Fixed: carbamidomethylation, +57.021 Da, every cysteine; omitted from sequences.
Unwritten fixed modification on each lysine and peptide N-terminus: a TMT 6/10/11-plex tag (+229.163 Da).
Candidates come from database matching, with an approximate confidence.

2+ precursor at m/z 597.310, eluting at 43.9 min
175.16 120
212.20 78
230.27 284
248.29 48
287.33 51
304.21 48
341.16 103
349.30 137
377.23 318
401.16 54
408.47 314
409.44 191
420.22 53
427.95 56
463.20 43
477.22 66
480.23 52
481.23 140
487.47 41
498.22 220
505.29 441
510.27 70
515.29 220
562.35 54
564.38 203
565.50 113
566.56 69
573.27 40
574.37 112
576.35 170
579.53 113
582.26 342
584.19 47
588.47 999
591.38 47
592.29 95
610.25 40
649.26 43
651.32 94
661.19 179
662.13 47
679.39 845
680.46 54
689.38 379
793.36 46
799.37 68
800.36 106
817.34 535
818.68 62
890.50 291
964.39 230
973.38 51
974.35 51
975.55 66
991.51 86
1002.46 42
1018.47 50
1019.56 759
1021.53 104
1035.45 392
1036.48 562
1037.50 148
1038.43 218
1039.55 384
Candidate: FQSSPNER
Reliability: confident
PTMs: only the fixed ones | Chemical formula: C48[13C]4H81N14[15N]O17 | Intensity explained: 53% | Bond coverage: 6 of 7 | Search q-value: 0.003 | Protein: Fascin-like domain-containing protein (PAPYR_8497, A0ABQ8UF56) | Residues: 293-300 | Observed mass: 1192.605 Da
Matched peaks:
* 588.47 = precursor-H2O^2
* 679.39 = b4
* 1019.56 = b7
* 817.34 = y7
* 505.29 = b2
* 689.38 = y6
* 377.23 = b1
* 890.50 = b6
* 498.22 = y4-NH3
* 515.29 = y4
* 564.38 = a3
* 349.30 = a1
* 175.16 = y1
* 574.37 = b3-H2O
* 800.36 = y7-NH3
* 592.29 = b3
* 991.51 = a7
* 799.37 = y7-H2O
* 680.46 = b4 iso1
* 401.16 = y3-NH3
* 304.21 = y2
* 1002.46 = b7-NH3

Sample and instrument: Sample: Paratrimastix pyriformis. The sample: material: cells; tmt channels: differential centrifugation subcellular fractions (LOPIT). The protein sample was treated with trypsin for digestion. Acquisition: CID on Orbitrap Fusion. MS2 resolution: low (0.5 m/z tolerance).